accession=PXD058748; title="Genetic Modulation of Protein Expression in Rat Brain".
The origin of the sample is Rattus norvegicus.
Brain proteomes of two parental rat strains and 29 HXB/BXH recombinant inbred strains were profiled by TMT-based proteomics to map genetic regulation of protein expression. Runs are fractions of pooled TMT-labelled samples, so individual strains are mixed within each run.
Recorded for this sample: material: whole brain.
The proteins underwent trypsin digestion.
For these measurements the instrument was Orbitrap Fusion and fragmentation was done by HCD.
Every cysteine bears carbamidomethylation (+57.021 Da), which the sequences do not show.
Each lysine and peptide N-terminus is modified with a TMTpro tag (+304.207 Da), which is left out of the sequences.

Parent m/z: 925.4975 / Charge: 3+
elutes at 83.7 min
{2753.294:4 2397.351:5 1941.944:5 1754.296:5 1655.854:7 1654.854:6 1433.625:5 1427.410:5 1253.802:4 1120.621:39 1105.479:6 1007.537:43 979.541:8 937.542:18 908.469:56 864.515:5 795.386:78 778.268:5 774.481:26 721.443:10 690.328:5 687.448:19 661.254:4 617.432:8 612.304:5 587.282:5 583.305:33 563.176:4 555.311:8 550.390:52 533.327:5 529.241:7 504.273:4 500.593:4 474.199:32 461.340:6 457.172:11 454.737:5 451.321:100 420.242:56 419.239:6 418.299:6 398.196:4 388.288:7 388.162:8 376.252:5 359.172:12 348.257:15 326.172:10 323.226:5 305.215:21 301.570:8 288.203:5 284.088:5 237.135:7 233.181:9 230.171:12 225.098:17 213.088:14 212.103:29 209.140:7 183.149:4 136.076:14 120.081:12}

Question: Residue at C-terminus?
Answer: Lysine [K].

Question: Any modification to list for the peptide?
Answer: No reportable modification.

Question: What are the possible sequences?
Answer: DYPDLVLPNFDMLYSHVK
Assignment confidence: 99%

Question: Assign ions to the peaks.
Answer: y1 at 451.321; y2 at 550.390; y3 at 687.448; y4 at 774.481; y5 at 937.542; y11 at 1654.854; b1 at 420.242; b2 at 583.305; b4 at 795.386; b5 at 908.469; b6 at 1007.537; b7 at 1120.621; a2 at 555.311; a6 at 979.541; int(HV-CO) at 209.140; int(PN) at 212.103; int(PD) at 213.088; int(SH) at 225.098; int(HV) at 237.135; int(PDL) at 326.172; int(PNF) at 359.172; int(YSH) at 388.162; int(PNFD) at 474.199; imm F at 120.081; imm Y at 136.076; tag ion at 305.215; y11 M+1 at 1655.854

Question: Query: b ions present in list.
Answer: b1, b2, b4, b5, b6 and b7.

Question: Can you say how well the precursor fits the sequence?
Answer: Theoretical m/z = 925.4955, thus error = +2.2 ppm.

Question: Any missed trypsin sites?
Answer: There are none.